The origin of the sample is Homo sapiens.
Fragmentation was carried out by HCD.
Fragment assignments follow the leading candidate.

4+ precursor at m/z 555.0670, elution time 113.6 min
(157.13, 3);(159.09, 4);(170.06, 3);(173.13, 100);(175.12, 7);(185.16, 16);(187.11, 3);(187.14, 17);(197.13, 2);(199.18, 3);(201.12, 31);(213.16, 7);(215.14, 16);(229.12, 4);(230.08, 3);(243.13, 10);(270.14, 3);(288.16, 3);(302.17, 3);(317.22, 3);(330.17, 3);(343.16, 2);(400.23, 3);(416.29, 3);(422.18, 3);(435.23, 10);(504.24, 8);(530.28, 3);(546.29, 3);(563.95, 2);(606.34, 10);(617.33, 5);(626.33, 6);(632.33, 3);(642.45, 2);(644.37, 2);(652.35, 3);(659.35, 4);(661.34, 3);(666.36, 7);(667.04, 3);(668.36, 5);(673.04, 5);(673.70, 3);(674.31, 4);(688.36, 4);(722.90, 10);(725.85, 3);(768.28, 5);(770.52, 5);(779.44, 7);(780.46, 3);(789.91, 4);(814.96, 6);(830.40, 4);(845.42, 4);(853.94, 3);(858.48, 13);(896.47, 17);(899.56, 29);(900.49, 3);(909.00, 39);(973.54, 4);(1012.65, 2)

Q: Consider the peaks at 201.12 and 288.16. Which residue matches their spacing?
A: Observed difference: 87.04. Matching residue: serine (S). Residue mass: 87.03.

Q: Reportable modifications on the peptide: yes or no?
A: No, nothing to report.

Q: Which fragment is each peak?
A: 175.12 (y1), 416.29 (y3), 973.54 (y8), 666.36 (y11 2+), 722.90 (y12 2+), 779.44 (y13 2+), 814.96 (y14 2+), 858.48 (y15 2+), 909.00 (y16 2+), 606.34 (y16 3+), 673.04 (y18 3+), 201.12 (b2), 288.16 (b3), 900.49 (y16-NH3 2+), 270.14 (b3-H2O), 173.13 (a2), 187.14 (internal-IT-CO), 197.13 (internal-IT-H2O), 215.14 (internal-IT), 243.13 (internal-EL), 302.17 (internal-SIT)

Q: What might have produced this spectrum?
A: SISITSALLTEKDAELEKLR
P(correct): 0.99

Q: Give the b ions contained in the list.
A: b2 and b3.